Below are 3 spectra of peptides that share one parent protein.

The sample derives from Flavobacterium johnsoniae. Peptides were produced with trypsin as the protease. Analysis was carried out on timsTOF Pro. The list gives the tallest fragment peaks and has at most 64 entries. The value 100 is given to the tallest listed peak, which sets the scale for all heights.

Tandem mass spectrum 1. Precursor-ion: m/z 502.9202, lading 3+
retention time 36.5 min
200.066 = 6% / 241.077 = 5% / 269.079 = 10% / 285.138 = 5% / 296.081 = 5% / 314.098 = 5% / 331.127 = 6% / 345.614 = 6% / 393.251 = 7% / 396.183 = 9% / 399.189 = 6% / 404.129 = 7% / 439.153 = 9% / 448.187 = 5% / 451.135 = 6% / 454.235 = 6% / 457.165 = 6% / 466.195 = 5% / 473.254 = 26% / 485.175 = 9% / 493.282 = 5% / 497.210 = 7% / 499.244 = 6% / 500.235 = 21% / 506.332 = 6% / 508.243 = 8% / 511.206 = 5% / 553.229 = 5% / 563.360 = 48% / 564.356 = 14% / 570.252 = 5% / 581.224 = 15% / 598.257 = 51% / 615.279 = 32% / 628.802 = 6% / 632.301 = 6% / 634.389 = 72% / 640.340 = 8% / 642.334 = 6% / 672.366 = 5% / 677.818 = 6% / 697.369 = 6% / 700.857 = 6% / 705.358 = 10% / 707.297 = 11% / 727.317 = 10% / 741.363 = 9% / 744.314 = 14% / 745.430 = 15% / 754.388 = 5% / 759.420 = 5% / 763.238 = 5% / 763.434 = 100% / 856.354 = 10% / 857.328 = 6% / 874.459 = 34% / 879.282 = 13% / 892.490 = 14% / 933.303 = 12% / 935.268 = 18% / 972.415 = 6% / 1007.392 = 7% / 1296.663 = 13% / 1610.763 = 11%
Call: NSEGNLEEAGLFVK
Confidence in the match: confident
Runners-up: none found
Peak labels:
ion	m/z
b3-NH3	314.098
b3	331.127
y3	393.251
y4	506.332
y5	563.360
b6-NH3	598.257
b6	615.279
y6	634.389
b7	744.314
y7-H2O	745.430
y7	763.434
y8-H2O	874.459
y8	892.490

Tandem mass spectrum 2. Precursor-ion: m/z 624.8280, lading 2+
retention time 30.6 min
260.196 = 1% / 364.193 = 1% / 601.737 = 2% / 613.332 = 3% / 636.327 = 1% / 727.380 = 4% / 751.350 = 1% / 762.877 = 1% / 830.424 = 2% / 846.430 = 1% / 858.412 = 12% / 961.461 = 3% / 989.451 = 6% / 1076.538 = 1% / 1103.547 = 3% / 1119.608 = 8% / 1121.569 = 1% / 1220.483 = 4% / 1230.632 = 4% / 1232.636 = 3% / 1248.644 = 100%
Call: EIRVDGGMMLK
Confidence in the match: confident
Runners-up: none found
Peak labels:
ion	m/z
y2	260.196
b7 2+	364.193
b5	613.332
y6	636.327
b7	727.380
y7	751.350
a8	830.424
b8	858.412
a9	961.461
b9	989.451
y10	1119.608
p	1248.644

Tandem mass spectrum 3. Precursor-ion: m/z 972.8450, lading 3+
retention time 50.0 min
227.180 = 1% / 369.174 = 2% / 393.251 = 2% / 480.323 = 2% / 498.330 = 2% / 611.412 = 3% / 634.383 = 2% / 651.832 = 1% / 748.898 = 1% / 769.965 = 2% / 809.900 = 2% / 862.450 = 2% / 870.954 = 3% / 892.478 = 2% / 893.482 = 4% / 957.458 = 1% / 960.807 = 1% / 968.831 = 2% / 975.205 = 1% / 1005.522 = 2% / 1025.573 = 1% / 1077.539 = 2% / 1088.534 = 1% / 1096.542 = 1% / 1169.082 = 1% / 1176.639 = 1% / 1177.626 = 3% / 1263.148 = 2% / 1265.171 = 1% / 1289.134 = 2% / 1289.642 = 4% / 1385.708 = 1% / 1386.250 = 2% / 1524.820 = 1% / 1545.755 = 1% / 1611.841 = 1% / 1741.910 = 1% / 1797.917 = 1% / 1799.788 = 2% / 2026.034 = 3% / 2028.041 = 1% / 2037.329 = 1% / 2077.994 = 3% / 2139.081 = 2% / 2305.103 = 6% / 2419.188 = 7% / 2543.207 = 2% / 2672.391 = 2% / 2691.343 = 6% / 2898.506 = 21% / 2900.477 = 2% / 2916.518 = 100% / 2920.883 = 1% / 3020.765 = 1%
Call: LLLSAINNWEQKNSEGNLEEAGLFVK
Confidence in the match: confident
Runners-up: none found
Peak labels:
ion	m/z
y3	393.251
b5-H2O	480.323
b5	498.330
b6	611.412
y6	634.383
b15-NH3 2+	862.450
b15 2+	870.954
y8	892.478
b9	1025.573
b19 2+	1077.539
y19 2+	1096.542
b21-NH3 2+	1169.082
y11	1176.639
y23 2+	1289.134
y23 2+ isotope	1289.642
b25 2+	1385.708
b13	1524.820
b14	1611.841
b16	1797.917
y18	2077.994
y21	2419.188
p	2916.518

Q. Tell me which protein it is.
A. Large ribosomal subunit protein uL22 (rplV, A5FMZ5).

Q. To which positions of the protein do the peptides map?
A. LLLSAINNWEQKNSEGNLEEAGLFVK (67-92), NSEGNLEEAGLFVK (79-92), EIRVDGGMMLK (93-103).

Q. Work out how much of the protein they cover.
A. The sequence coverage is 37 of 137 residues, equal to 27%.